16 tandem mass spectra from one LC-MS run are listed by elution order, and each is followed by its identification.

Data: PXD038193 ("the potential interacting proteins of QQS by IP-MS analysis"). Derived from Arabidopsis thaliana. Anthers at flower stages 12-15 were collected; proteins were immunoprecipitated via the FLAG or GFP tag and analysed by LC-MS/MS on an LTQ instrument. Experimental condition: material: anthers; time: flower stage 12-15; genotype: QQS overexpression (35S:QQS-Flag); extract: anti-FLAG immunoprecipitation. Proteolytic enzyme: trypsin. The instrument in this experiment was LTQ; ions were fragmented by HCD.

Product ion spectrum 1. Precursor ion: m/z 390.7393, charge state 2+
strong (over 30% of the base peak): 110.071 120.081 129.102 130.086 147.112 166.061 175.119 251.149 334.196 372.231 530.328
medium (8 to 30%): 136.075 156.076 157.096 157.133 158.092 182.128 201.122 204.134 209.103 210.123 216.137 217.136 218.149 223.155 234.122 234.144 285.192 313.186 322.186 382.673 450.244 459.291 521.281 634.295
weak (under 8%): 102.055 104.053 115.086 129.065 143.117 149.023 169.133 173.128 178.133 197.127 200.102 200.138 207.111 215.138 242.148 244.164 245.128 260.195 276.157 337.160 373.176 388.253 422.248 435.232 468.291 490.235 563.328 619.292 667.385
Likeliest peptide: IHAAGIAK
Est. probability: 0.99
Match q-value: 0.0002
Matched peaks: y(1) = 147.112, y(7)++ = 334.196, y(1)-H2O = 129.102, immonium H = 110.071, y(1)-NH3 = 130.086, y(6) = 530.328, b(2) = 251.149, y(2) = 218.149, b(5) = 450.244, int(HA) = 209.103, a(2) = 223.155, y(5) = 459.291, int(AAGI) = 313.186, b(3) = 322.186, y(2)-NH3 = 201.122, a(5) = 422.248, int(AAG) = 200.102, int(AGI) = 242.148, y(2)-H2O = 200.138, y(7) = 667.385, y(4) = 388.253, int(HAAG) = 337.160, int(AG) = 129.065, b(6) = 563.328

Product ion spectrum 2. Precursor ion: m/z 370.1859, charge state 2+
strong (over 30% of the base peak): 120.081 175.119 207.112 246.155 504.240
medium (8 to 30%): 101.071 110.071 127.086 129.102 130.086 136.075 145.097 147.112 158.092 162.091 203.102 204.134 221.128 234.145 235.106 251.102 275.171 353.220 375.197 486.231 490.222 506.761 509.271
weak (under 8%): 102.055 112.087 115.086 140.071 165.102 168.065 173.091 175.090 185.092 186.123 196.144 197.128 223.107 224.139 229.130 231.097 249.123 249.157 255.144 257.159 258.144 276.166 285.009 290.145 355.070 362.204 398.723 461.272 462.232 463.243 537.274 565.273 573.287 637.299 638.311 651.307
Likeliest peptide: TEFSAGK
Est. probability: 0.99
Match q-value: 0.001
Matched peaks: immonium F = 120.081, y(1)-H2O = 129.102, a(2) = 203.102, y(1) = 147.112, y(5) = 509.271, y(2) = 204.134, y(1)-NH3 = 130.086, y(3) = 275.171, y(4) = 362.204, b(2) = 231.097, immonium E = 102.055, y(3)-NH3 = 258.144, y(4)-NH3++ = 173.091, y(6) = 638.311, y(2)-H2O = 186.123, y(3)-H2O = 257.159

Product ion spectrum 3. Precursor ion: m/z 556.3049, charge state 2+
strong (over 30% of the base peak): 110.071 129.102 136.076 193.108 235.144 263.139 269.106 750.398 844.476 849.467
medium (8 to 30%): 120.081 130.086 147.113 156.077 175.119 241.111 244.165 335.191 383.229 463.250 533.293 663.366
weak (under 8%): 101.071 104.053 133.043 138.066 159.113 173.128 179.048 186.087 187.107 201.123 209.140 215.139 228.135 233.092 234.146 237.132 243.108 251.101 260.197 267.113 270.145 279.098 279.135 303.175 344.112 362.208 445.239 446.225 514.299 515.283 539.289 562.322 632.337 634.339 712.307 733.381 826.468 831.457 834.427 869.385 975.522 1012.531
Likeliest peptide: VYVSTVQSTK
Est. probability: 0.99
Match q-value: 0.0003
Matched peaks: a(2) = 235.144, immonium Y = 136.076, b(2) = 263.139, y(8) = 849.467, y(7) = 750.398, y(1)-H2O = 129.102, y(1) = 147.113, y(3) = 335.191, y(4) = 463.250, y(1)-NH3 = 130.086, y(6) = 663.366, y(9) = 1012.531, y(5) = 562.322, int(TV-CO) = 173.128, int(TV) = 201.123, y(4)-NH3 = 446.225, int(VS-CO) = 159.113, immonium Q = 101.071, int(VS) = 187.107, y(4)-H2O = 445.239, int(VQ) = 228.135, y(8)-H2O = 831.457, b(3) = 362.208

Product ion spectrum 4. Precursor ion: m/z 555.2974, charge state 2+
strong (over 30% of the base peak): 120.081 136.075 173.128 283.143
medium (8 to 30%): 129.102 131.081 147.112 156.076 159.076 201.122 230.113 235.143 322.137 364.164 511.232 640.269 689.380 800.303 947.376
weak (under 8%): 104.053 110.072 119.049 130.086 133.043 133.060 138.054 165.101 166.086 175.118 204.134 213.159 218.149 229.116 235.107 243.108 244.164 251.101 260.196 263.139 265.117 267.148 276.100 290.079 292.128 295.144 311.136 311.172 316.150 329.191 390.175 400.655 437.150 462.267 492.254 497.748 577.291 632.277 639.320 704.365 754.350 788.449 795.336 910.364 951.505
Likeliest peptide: SAYVSALAEAK
Est. probability: 0.99
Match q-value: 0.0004
Matched peaks: immonium Y = 136.075, y(7) = 689.380, y(2)-NH3 = 201.122, y(1)-H2O = 129.102, b(2) = 159.076, y(1) = 147.112, b(3) = 322.137, a(2) = 131.081, y(8) = 788.449, y(9) = 951.505, y(2) = 218.149, y(1)-NH3 = 130.086
Further peaks fit a co-eluting peptide: YFC(cam)EFC(cam)GK [z=2] - y(2) = 204.134, b(2) = 311.136, y(3) = 364.164, y(4) = 511.232, y(5) = 640.269, y(6) = 800.303, y(7) = 947.376

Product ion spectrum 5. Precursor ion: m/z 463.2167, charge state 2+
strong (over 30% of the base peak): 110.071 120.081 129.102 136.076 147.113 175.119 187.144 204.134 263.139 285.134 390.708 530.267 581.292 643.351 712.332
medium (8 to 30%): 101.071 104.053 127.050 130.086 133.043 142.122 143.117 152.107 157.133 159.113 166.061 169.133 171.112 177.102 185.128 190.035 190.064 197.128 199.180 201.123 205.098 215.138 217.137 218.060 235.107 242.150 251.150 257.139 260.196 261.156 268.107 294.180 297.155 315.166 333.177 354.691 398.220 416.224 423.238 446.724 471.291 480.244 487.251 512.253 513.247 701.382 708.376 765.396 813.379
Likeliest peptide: C(cam)GPVSMFK
Est. probability: 0.99
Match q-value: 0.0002
Organism: Arabidopsis thaliana
Matched peaks: immonium F = 120.081, y(1) = 147.113, y(1)-H2O = 129.102, y(4) = 512.253, y(1)-NH3 = 130.086, a(1) = 133.043, y(6) = 708.376, immonium M = 104.053, y(2) = 294.180, b(2) = 218.060, y(6)++ = 354.691, a(2) = 190.064, y(7) = 765.396, y(5)-H2O++ = 297.155
Further peaks fit a co-eluting peptide: LTMTFEGK [z=2] - y(2) = 204.134, b(2) = 215.138, y(3) = 333.177, y(4) = 480.244, y(5) = 581.292, y(6) = 712.332, y(7) = 813.379

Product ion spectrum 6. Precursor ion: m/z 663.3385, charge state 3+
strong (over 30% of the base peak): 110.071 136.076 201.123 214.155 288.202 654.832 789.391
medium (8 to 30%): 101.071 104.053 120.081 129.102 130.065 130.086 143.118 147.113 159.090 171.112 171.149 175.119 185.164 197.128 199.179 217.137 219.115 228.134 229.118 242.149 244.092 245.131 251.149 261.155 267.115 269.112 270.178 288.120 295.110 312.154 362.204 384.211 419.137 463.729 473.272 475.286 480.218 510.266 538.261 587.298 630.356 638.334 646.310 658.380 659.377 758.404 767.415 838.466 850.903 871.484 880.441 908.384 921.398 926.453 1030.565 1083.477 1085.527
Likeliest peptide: DLAGDHGQNLTVHQVDLR
Est. probability: 0.90
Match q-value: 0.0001
Matched peaks: y(2) = 288.202, immonium H = 110.071, a(2) = 201.123, b(2) = 229.118, y(1) = 175.119, int(LAG) = 242.149, y(6) = 767.415, y(5) = 630.356, y(6)++ = 384.211, b(16)++ = 850.903, int(HQVD) = 480.218, y(16)+++ = 587.298, y(16)++ = 880.441, int(AGD) = 244.092, b(9) = 908.384, immonium Q = 101.071

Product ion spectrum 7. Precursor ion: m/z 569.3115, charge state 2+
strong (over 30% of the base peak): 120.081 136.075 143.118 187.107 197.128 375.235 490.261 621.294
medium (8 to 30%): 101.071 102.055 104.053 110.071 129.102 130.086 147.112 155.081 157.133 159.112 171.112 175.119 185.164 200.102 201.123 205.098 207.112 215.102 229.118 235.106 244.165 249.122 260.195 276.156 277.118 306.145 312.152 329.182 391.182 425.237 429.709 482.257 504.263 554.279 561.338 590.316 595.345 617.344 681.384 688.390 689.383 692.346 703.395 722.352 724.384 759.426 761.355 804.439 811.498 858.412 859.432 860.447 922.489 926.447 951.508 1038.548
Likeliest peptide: VSFTLQSDLK
Est. probability: 0.99
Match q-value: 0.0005
Matched peaks: b(2) = 187.107, int(FTLQ) = 490.261, immonium F = 120.081, y(1) = 147.112, a(2) = 159.112, y(1)-H2O = 129.102, y(7) = 804.439, y(9) = 1038.548, y(8) = 951.508, y(1)-NH3 = 130.086, y(2) = 260.195, y(6) = 703.395, immonium Q = 101.071, int(LQS) = 329.182, y(5) = 590.316

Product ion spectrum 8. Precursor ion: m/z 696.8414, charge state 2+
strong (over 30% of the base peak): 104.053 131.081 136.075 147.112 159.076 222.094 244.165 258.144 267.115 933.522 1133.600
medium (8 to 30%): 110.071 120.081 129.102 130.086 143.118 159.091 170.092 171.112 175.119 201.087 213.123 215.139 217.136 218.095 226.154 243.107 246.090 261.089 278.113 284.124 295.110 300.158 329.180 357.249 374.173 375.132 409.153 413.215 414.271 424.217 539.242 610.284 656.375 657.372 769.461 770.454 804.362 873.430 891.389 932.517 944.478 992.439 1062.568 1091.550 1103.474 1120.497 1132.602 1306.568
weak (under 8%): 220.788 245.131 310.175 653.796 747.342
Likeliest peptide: DSVFADDNIQLR
Est. probability: 0.90
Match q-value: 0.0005
Matched peaks: b(3)-H2O = 284.124, immonium F = 120.081, y(8) = 944.478, y(9) = 1091.550, y(7) = 873.430, y(1) = 175.119
Further peaks fit a co-eluting peptide: SAVAEYLNQGLPK [z=2] - y(1) = 147.112, b(2) = 159.076, y(2) = 244.165, b(3) = 258.144, b(4) = 329.180, y(3) = 357.249, y(4) = 414.271, y(6) = 656.375, y(7) = 769.461, y(8) = 932.517, y(10) = 1132.602

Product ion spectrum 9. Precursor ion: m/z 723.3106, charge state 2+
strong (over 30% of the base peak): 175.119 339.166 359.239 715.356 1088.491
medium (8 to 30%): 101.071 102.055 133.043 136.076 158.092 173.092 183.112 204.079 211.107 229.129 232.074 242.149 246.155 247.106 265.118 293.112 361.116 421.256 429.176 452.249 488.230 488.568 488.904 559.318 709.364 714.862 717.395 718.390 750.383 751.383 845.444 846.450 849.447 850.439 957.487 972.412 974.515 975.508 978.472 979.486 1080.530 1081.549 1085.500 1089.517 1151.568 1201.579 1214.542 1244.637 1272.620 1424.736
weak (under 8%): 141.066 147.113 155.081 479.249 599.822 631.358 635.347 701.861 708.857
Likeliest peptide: C(cam)AEIC(cam)YEELMK
Est. probability: 0.90
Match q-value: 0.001
Matched peaks: b(3) = 361.116, a(2) = 204.079, immonium Y = 136.076, b(2) = 232.074, y(7) = 972.412, y(8) = 1085.500, immonium E = 102.055, y(9) = 1214.542, a(1) = 133.043, y(1) = 147.113

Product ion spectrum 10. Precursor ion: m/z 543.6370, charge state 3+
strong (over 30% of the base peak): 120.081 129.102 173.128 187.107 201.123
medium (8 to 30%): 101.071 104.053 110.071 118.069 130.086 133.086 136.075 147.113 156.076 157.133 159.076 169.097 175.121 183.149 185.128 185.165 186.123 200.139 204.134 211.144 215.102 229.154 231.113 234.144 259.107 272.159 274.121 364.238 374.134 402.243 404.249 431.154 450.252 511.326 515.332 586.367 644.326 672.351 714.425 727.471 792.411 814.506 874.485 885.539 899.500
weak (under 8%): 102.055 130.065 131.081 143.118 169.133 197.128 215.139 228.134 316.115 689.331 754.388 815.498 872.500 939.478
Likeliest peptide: KDEAISIGTQALNLR
Est. probability: 0.90
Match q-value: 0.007
Matched peaks: y(5) = 586.367, y(4) = 515.332, immonium Q = 101.071, y(1) = 175.121, y(3) = 402.243, b(6) = 644.326, y(6) = 714.425, immonium E = 102.055, y(8) = 872.500

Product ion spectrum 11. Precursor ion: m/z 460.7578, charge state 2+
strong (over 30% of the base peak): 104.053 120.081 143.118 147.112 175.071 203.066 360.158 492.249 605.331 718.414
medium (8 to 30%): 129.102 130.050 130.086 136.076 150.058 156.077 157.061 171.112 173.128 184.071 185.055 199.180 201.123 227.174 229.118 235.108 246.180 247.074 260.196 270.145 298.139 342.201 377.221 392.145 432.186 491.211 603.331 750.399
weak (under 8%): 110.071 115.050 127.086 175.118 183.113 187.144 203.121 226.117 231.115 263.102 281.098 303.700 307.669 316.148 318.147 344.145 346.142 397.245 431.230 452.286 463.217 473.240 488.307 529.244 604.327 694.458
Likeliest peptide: GIFDEVIK
Est. probability: 0.98
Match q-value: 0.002
Matched peaks: a(2) = 143.118, y(1) = 147.112, immonium F = 120.081, y(6) = 750.399, y(1)-H2O = 129.102, y(1)-NH3 = 130.086, int(EVI) = 342.201, b(2) = 171.112, int(FDE) = 392.145, y(5) = 603.331, y(2) = 260.196, int(FDEV) = 491.211, y(4) = 488.307, int(DEV) = 344.145

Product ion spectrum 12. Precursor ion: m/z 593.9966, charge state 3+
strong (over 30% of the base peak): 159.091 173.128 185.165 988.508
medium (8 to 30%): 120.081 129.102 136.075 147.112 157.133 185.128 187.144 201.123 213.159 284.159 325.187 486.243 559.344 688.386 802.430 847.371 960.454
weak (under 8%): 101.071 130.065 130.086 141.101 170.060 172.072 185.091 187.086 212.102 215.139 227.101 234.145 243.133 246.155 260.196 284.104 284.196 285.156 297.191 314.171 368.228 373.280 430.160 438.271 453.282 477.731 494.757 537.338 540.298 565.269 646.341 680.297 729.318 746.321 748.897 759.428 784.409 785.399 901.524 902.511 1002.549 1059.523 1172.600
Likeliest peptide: LVAPGGILVITSC(cam)NHTK
Est. probability: 0.99
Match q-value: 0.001
Matched peaks: a(2) = 185.165, b(2) = 213.159, y(1) = 147.112, y(1)-H2O = 129.102, y(7) = 847.371, y(8) = 960.454, b(5) = 438.271, y(9) = 1059.523, y(1)-NH3 = 130.086, y(10) = 1172.600, y(15)++ = 784.409, y(14)++ = 748.897, y(6) = 746.321, b(3) = 284.196
Further peaks fit a co-eluting peptide: SIWNEADIIK [z=2] - b(2) = 201.123, y(2) = 260.196, y(3) = 373.280, y(5) = 559.344, y(6) = 688.386, y(7) = 802.430, y(8) = 988.508

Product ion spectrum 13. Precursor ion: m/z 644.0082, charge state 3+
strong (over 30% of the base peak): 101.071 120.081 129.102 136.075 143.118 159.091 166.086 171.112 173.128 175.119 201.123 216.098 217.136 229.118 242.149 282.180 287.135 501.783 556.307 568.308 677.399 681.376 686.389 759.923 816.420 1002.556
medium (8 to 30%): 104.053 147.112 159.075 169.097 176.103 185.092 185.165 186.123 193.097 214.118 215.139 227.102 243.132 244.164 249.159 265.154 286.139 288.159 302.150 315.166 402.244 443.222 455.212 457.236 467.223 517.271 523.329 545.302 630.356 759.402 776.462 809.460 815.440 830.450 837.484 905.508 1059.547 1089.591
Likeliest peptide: AVMIGLSQAGSVGEIDINR
Est. probability: 0.90
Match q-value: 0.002
Matched peaks: immonium Q = 101.071, y(7) = 816.420, a(2) = 143.118, b(2) = 171.112, y(1) = 175.119, b(3) = 302.150, y(4) = 517.271, y(5) = 630.356, immonium M = 104.053, y(3) = 402.244, y(6) = 759.402, y(10) = 1059.547

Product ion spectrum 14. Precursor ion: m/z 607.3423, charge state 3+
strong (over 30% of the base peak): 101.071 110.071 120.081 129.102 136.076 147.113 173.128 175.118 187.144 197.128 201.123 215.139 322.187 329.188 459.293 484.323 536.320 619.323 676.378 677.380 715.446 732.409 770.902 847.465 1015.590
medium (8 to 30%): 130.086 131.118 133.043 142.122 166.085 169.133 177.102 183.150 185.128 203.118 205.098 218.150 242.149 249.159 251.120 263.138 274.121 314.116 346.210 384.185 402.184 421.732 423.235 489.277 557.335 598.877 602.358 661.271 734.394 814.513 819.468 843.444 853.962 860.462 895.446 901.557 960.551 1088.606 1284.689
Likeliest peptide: LTALHPDVLQLC(cam)LQAK
Est. probability: 0.99
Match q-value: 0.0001
Matched peaks: y(6) = 732.409, immonium H = 110.071, y(5) = 619.323, a(2) = 187.144, b(8) = 847.465, b(2) = 215.139, y(1) = 147.113, immonium Q = 101.071, y(2)-NH3 = 201.123, y(1)-H2O = 129.102, int(ALH) = 322.187, y(4) = 459.293, b(5) = 536.320, b(2)-H2O = 197.128, y(11) = 1284.689, y(7) = 860.462, b(9) = 960.551, y(2) = 218.150, immonium C(cam) = 133.043, y(7)-NH3 = 843.444, y(3) = 346.210, y(15)++ = 853.962, b(10) = 1088.606, int(TALH) = 423.235, y(1)-NH3 = 130.086, a(8) = 819.468

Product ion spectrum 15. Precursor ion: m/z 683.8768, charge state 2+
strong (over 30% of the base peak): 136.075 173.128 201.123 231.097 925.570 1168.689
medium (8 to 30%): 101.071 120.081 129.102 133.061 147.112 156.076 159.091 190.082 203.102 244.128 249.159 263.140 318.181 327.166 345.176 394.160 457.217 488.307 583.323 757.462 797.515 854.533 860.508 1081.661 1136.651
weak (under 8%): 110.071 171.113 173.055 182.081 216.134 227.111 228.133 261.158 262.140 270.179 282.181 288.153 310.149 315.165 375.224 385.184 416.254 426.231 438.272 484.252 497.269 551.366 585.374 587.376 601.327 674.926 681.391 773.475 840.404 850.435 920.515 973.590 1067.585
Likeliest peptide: TEYLSSAELLLK
Est. probability: 0.90
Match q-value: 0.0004
Matched peaks: b(2) = 231.097, immonium Y = 136.075, a(2) = 203.102, y(8) = 860.508, y(1)-H2O = 129.102, b(3) = 394.160, y(1) = 147.112, y(10) = 1136.651, y(9) = 973.590, y(7) = 773.475

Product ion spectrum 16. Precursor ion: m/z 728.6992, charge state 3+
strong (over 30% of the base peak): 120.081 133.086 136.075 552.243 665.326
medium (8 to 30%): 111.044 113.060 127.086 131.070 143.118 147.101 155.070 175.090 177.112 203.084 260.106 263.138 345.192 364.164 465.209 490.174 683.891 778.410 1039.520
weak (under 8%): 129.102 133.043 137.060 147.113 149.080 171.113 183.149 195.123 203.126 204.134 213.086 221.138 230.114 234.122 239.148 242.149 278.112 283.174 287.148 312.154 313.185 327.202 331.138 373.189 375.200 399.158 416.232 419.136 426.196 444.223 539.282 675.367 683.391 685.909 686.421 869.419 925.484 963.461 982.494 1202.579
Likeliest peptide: AMGIAPDVNLYNFLISTC(cam)GK
Est. probability: 0.99
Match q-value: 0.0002
Matched peaks: y(5) = 552.243, immonium F = 120.081, immonium Y = 136.075, y(6) = 665.326, b(3) = 260.106, a(2) = 175.090, y(7) = 778.410, y(3) = 364.164, b(2) = 203.084, a(4) = 345.192, y(9) = 1039.520, y(4) = 465.209, y(8) = 925.484, int(PDVNL) = 539.282, int(GIA) = 242.149, b(5) = 444.223, b(4) = 373.189, int(PDVN) = 426.196, int(PDV) = 312.154, y(2) = 204.134, int(NFL) = 375.200, y(10) = 1202.579, b(10) = 982.494, immonium C(cam) = 133.043, b(9) = 869.419, a(5) = 416.232, y(1) = 147.113, int(VNL) = 327.202, y(1)-H2O = 129.102